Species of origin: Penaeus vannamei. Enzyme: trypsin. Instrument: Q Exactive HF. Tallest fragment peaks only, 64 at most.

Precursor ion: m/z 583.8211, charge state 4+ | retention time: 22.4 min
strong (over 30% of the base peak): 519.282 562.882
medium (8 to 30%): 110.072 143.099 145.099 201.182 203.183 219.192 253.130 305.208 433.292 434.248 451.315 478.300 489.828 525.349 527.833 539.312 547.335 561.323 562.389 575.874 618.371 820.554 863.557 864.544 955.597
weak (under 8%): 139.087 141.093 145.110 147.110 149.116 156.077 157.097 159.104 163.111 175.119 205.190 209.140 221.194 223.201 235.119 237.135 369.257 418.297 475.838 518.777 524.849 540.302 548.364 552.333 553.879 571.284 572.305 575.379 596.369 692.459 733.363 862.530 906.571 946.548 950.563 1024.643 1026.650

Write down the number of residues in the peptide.
15 amino acid residues.

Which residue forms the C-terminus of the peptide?
Lysine, i.e. K.

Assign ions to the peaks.
immonium H at 110.072, y6^2 at 478.300, whole tag at 305.208, b1 at 434.248, y6 at 955.597, b3 at 618.371, b2 at 547.335, y1 at 451.315, y7^2 at 527.833, y12^3 at 572.305, y2 at 548.364, y8^2 at 596.369, b7^2 at 571.284

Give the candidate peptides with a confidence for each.
[iTRAQ8plex]-EIAPC[Carbamidomethyl]EHHVPGPRPK[iTRAQ8plex]
P(correct): 99%